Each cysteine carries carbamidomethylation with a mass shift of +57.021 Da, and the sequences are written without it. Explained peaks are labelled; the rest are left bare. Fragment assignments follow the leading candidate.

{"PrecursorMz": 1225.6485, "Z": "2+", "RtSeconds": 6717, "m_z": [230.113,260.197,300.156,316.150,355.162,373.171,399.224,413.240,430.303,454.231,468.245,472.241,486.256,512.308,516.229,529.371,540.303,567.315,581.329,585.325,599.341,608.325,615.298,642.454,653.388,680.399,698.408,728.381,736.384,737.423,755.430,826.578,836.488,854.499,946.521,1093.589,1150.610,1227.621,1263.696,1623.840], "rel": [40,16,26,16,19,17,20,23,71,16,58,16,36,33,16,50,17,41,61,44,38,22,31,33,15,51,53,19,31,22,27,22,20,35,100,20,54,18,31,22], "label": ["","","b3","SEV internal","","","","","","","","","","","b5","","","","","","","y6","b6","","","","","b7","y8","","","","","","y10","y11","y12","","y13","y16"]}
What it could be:
1. LADSEVLVCTVIGFPLGASTTATK (0.90)
Chemical formula: C108H180N26O36S; Monoisotopic mass: 2449.2774 Da; Mass error: +2.0 ppm; Intensity explained: 30%; Bond coverage: 11 of 23; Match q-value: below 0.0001; Order not fixed by the main ion series: L1-D3, S4-E5, C9-V11, P15-L16, G17-A18, S19-K24

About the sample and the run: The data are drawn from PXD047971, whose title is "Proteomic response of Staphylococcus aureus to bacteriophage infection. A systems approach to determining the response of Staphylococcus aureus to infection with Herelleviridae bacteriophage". The sample comes from Staphylococcus aureus. Conditions of this sample: strain: SA191REV (sequence type 239); material: cells; medium: LB. The proteins underwent trypsin digestion. Mass spectrometer: Q Exactive HF.